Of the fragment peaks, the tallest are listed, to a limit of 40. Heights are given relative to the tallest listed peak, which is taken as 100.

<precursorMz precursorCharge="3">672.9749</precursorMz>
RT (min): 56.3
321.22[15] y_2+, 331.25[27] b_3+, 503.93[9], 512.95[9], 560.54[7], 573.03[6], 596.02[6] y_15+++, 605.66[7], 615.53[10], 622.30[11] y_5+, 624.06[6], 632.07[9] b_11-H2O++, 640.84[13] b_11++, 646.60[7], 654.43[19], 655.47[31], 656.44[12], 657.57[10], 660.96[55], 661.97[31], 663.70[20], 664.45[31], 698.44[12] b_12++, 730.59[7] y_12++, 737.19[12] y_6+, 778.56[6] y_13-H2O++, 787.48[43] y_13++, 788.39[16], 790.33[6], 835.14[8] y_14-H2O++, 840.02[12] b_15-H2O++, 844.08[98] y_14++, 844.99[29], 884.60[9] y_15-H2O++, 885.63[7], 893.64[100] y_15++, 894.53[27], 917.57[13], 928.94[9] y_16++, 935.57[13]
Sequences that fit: {"C[+57.0215]AVLNEQTHNLDSVDC[+71.0371]K": "90%"}
Mods: carbamidomethylation on C1 and propionamide on C16
Chemical formula: C81H133N25O31S2
Calculated mass: 2015.9041 Da
Mass error: -0.6 ppm
Order not shown by the fragments: E6-L11, S13-D15, C16-K17

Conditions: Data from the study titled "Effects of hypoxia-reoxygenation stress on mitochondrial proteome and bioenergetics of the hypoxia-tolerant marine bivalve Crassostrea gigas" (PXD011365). The specimen is from Magallana gigas. Sample conditions: material: gill mitochondria; extract: phosphoprotein-enriched mitochondrial proteins. The proteins were cleaved with trypsin. The experiment used CID for fragmentation. The fragment scans are low resolution (about ±0.5 m/z).